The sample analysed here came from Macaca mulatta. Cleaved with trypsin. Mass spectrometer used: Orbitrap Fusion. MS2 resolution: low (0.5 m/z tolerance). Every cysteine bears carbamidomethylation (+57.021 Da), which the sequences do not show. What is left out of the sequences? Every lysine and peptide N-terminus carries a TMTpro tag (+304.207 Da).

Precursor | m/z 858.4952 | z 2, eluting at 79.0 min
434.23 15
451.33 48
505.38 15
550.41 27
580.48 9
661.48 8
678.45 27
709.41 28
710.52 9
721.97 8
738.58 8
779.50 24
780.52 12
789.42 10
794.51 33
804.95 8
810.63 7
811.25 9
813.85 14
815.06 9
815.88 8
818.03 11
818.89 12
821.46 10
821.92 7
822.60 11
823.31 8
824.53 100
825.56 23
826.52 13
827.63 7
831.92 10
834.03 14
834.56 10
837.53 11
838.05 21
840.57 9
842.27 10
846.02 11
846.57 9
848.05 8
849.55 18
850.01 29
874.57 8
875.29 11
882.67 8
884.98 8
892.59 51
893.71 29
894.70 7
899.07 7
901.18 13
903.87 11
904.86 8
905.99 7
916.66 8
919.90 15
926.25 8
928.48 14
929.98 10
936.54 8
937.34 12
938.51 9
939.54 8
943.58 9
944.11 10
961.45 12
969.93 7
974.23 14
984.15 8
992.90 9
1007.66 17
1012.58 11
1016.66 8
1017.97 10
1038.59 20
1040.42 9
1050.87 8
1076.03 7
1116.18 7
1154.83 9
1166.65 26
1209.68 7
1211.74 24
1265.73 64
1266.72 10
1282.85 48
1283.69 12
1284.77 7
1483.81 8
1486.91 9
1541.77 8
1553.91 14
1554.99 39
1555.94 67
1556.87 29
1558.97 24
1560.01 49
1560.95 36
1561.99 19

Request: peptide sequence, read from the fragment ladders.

Charge 2+ and m/z 858.4952 put the neutral mass of the precursor at 1714.976 Da.

y ions in order from the C-terminus, measured from water plus a proton (19.018):
y1 451.33: +432.31 = K(+304.21)
y2 550.41: +99.08 = V
y3 678.45: +128.04 = Q
y4 779.50: +101.05 = T
y5 892.59: +113.09 = L/I
y6 1007.66: +115.07 = D
y7 1154.83: +147.17 = F
y8 1211.74: +56.91 = G
y9 1282.85: +71.11 = A
Difference between MH+ and the last y ion: 433.13 = E with the terminal +304.21

We read the b series from the N-terminus, starting from a proton (1.007):
b1 434.23: +433.22 = E with the terminal +304.21
b2 505.38: +71.15 = A
b4 709.41: +204.03 = a gap (could be F + G, or G + M(+15.99), in either order)
b5 824.53: +115.12 = D
b7 1038.59: +214.06 = a gap (could be D + V, or L/I + T, in either order)
b8 1166.65: +128.06 = Q
b9 1265.73: +99.08 = V
From the last b ion up to MH+ less water: 432.24 = K(+304.21)

Matched peptide: EAGFDLTQVK. Calculated mass: 1714.975 Da. Telling L from I takes more than these masses.

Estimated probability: 99%
Fragment assignments:
  451.33 y1
  550.41 y2
  678.45 y3
  779.50 y4
  892.59 y5
  1007.66 y6
  1154.83 y7
  1211.74 y8
  1282.85 y9
  434.23 b1
  505.38 b2
  709.41 b4
  824.53 b5
  1038.59 b7
  1166.65 b8
  1265.73 b9
  661.48 y3-17
  874.57 y5-18
  849.55 prec-18^2+
  710.52 b4 iso1
  780.52 y4 iso1
  825.56 b5 iso1
  893.71 y5 iso1
  1266.72 b9 iso1
  1283.69 y9 iso1